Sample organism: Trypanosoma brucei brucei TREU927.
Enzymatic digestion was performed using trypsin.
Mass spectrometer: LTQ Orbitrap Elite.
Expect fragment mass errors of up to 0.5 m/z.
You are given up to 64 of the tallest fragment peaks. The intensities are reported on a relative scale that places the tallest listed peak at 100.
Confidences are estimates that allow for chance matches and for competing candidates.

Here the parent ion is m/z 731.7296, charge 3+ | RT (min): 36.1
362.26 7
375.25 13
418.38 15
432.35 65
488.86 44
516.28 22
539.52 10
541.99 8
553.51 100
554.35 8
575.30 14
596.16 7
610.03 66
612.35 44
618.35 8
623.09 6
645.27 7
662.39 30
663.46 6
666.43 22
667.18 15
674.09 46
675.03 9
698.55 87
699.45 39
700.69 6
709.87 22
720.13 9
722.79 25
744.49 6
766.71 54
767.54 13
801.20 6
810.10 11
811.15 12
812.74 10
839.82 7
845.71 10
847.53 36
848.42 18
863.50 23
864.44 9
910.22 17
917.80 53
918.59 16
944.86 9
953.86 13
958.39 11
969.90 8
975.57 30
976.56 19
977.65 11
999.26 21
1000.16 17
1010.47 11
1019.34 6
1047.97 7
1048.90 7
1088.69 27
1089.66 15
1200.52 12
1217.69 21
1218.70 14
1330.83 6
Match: RVPYPIHIELQNASAESIR, firm, 99%
Calculated mass: 2192.1702 Da
Bond coverage: 13 of 18
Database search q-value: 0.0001
From protein: Large ribosomal subunit protein uL15/eL18 domain-containing protein (Tb05.6E7.1030, Q57U68)
Residues: 225-243
Species: Trypanosoma brucei
Measured neutral mass: 2192.167 Da
Peak annotations: y3 375.25, b7 2+ 432.35, b4 516.28, b9 2+ 553.51, y5 575.30, b10 2+ 610.03, y6-NH3 645.27, y6 662.39, y6 M+1 663.46, b11 2+ 674.09, b13 2+ 766.71, b14-H2O 2+ 801.20, b14 2+ 810.10, y15 2+ 839.82, b15 2+ 845.71, y8 847.53, y8 M+1 848.42, b7 863.50, b7 M+1 864.44, b16 2+ 910.22, b17 2+ 953.86, y17 2+ 969.90, y9 975.57, y18 2+ 1019.34, y10 1088.69, y10 M+1 1089.66, y11 1217.69, y12 1330.83